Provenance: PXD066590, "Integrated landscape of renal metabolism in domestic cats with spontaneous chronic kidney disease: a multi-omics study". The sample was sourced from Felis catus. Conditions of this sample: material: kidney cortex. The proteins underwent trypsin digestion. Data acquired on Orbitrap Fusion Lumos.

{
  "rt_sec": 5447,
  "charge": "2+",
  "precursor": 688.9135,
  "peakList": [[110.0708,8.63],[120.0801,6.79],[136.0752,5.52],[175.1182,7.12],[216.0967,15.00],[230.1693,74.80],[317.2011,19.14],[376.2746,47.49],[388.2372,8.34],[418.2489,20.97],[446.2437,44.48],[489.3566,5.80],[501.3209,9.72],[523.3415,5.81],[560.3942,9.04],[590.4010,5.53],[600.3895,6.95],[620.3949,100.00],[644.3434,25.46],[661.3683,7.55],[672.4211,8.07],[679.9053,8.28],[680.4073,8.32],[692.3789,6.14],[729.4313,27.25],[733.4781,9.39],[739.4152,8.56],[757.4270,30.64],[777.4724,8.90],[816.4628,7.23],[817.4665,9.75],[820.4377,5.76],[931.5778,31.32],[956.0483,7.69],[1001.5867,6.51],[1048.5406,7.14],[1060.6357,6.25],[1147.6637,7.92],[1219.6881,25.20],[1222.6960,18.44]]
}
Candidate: [TMT6plex]-SEPTIPFK[TMT6plex], 0.99
Calculated mass: 1375.8117 Da
Precursor mass error: +0.5 ppm
Bonds covered: 6 of 7
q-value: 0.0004
Protein match: Glutamate--tRNA ligase (EPRS1, A0ABI7W2Q3)
Position in protein: 733-740
Protein's organism: Felis catus
Observed mass: 1375.812 Da
Order not fixed by the main ion series: P3-T4
Fragment assignments: immonium F = 120.0801 | intact tag = 230.1693 | b1 = 317.2011 | y1 = 376.2746 | a2 = 418.2489 | b2 = 446.2437 | y2 = 523.3415 | y3 = 620.3949 | b4 = 644.3434 | precursor-H2O++ = 679.9053 | precursor-H2O++ M+1 = 680.4073 | a5 = 729.4313 | y4 = 733.4781 | b5-H2O = 739.4152 | b5 = 757.4270 | y6 = 931.5778